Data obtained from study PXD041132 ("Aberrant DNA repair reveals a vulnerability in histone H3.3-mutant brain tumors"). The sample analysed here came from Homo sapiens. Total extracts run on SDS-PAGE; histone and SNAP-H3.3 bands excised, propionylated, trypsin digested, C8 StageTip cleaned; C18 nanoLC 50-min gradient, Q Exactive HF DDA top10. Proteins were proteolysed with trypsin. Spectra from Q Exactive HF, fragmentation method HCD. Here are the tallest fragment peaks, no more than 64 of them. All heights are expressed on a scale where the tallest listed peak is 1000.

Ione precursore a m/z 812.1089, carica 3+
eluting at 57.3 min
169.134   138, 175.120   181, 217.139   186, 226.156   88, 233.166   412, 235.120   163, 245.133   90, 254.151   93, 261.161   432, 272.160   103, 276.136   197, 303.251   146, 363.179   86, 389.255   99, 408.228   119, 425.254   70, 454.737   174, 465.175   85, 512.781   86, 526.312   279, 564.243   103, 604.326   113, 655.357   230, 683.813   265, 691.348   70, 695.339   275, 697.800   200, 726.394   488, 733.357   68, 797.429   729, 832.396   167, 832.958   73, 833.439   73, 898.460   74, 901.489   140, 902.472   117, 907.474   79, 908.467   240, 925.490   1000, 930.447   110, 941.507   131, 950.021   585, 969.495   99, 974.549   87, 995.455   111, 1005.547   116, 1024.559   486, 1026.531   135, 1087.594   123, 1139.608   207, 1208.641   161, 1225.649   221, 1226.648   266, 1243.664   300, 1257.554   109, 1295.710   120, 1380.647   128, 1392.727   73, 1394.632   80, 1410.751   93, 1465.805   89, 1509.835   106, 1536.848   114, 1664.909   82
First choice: LFFQPHQAGLSK[+56.0262]VQAAEHTLR (probable, 90%)
PTMs: propionylation on K12; Elemental formula: C111H172N32O30; Calculated mass: 2433.2917 Da; Error: +5.4 ppm; Cleavages seen: 18 of 20; Protein match: Ubiquitin-like modifier-activating enzyme 5 (UBA5, Q9GZZ9); Location: 116-136; Precursor neutral mass: 2433.305 Da; Order taken from the database: L1-F2, T19-L20
Ion assignments: y1 = 175.120, a2 = 233.166, int(PH) = 235.120, int(SK[+56.0262]-H2O) = 254.151, b2 = 261.161, int(SK[+56.0262]) = 272.160, int(FQ) = 276.136, int(QPH) = 363.179, y3 = 389.255, b3 = 408.228, y8-NH3 2+ = 454.737, y9 2+ = 512.781, y4 = 526.312, int(PHQAGL) = 604.326, y5 = 655.357, y6 = 726.394, y7 = 797.429, y15 2+ = 832.958, b7 = 898.460, y16 2+ = 901.489, y8-H2O = 907.474, y8-NH3 = 908.467, y8 = 925.490, y17-NH3 2+ = 941.507, y17 2+ = 950.021, b8 = 969.495, y18-NH3 2+ = 1005.547, y9 = 1024.559, b9 = 1026.531, y19 2+ = 1087.594, b10 = 1139.608, b11-H2O = 1208.641, b11 = 1226.648, y11 = 1295.710, b12-H2O = 1392.727, b12 = 1410.751, y13 = 1465.805, b13 = 1509.835, y14 = 1536.848, y15 = 1664.909